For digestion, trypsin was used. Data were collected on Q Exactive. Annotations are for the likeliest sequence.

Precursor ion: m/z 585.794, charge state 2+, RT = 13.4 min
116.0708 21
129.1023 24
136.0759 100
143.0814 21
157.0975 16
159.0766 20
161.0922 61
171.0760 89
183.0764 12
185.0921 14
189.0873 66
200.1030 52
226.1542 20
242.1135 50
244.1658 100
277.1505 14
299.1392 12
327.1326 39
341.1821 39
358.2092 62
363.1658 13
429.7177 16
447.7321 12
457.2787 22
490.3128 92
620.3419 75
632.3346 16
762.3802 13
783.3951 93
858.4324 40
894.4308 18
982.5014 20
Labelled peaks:
| m/z | ion |
|---|---|
| 244.1658 | y2+ +PK |
| 358.2092 | y3+ +N |
| 457.2787 | y4+ +V |
| 620.3419 | y5+ +Y |
| 982.5014 | y8+ +AQY |
| 189.0873 | b2+ +TS |
| 129.1023 | y1-H2O+ |
| 226.1542 | y2-H2O+ |
| 341.1821 | y3-NH3+ |
| 894.4308 | y7-NH3+ |
| 171.0760 | b2-H2O+ |
| 242.1135 | b3-H2O+ |
| 161.0922 | a2+ |
| 159.0766 | int SA |
| 200.1030 | int AQ |
| 299.1392 | int YY-CO |
| 327.1326 | int YY |
| 363.1658 | int AQY |
| 136.0759 | immonium Y |
Peptide matches:
- TSAQYYVNPK [0.99]
PTMs: none
Intensity explained: 70%
Bonds covered: 5 of 9
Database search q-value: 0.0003
Observed mass: 1169.573 Da
Residues whose order the peaks leave open: T1-S2, A3-Y5, P9-K10